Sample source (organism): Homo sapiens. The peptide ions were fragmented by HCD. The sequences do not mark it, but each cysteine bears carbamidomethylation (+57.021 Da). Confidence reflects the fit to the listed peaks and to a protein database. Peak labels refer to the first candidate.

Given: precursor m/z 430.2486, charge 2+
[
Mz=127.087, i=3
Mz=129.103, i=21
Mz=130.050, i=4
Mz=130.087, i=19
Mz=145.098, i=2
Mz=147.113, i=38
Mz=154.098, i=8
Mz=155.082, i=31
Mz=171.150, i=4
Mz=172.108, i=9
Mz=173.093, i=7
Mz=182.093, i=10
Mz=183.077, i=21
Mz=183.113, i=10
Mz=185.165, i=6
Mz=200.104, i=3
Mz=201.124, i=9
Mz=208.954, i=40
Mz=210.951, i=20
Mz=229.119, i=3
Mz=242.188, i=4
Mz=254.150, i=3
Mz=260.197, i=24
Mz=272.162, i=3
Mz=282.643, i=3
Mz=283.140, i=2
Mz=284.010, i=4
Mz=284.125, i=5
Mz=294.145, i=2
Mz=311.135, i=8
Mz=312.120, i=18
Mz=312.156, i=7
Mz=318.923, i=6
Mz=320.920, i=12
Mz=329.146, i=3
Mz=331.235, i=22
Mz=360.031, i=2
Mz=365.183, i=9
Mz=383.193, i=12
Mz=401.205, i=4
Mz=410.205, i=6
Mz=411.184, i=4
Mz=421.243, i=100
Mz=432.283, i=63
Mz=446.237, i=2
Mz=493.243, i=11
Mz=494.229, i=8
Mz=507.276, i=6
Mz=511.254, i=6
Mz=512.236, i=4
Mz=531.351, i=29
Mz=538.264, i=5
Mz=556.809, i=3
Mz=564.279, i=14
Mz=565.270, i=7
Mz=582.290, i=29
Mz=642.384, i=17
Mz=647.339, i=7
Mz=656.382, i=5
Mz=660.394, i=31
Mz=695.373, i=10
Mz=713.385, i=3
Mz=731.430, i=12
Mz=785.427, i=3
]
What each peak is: parent-H2O++ (421.243); y4 (432.283); y1 (147.113); y6 (660.394); internal-TA-H2O (155.082); b6-H2O (582.290); y5 (531.351); y2 (260.197); y3 (331.235); b2-NH3 (183.077); y1-H2O (129.103); y1-NH3 (130.087); b3-NH3 (312.120); y6-H2O (642.384); y7 (731.430); internal-VT-H2O (183.113); b2-H2O (182.093); b7-H2O (695.373); internal-VT (201.124); a2 (172.108); b3-H2O (311.135); internal-TA (173.093); b4-H2O (410.205); b5-H2O (511.254); b5-NH3 (512.236); internal-AEVT (401.205); y2-H2O (242.188); b4-NH3 (411.184); internal-EV (229.119); internal-VTA-H2O (254.150); b2 (200.104); internal-VTA (272.162); b7 (713.385); b3 (329.146); internal-TA-CO (145.098)
Putative IDs: {"QAEVTALK": "99%"}
Mods: none | Bonds covered: 7 of 7